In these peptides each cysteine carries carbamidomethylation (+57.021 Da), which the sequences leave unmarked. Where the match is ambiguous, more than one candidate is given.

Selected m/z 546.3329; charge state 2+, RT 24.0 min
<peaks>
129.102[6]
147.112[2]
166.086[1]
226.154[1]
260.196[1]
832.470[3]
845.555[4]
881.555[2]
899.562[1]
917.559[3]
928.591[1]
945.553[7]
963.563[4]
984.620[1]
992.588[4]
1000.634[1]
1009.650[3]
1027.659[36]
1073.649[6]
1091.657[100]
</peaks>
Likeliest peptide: VM(ox)SKRTILK
Est. probability: 90%
Other contenders: nothing close
Modifications: oxidation on M2; Calculated mass: 1090.6533 Da; Mass error: -1.8 ppm; Intensity explained: 71%; Cleavages seen: 4 of 8; Precursor neutral mass: 1090.651 Da; Residues whose order the peaks leave open: S3-I7
Peak labels: 1091.657 (p) | 945.553 (b8) | 129.102 (y1-H2O) | 845.555 (y7) | 992.588 (y8) | 917.559 (a8) | 832.470 (b7) | 881.555 (b8-CH4SO) | 147.112 (y1) | 928.591 (y8-CH4SO) | 260.196 (y2)

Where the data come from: Origin (species): Homo sapiens. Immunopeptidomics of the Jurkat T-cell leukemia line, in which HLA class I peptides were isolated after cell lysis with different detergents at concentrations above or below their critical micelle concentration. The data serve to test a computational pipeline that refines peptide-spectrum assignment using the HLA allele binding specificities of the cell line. Take into account that no protease digestion was applied to these peptides. Tandem mass spectra were obtained on Orbitrap Fusion Lumos.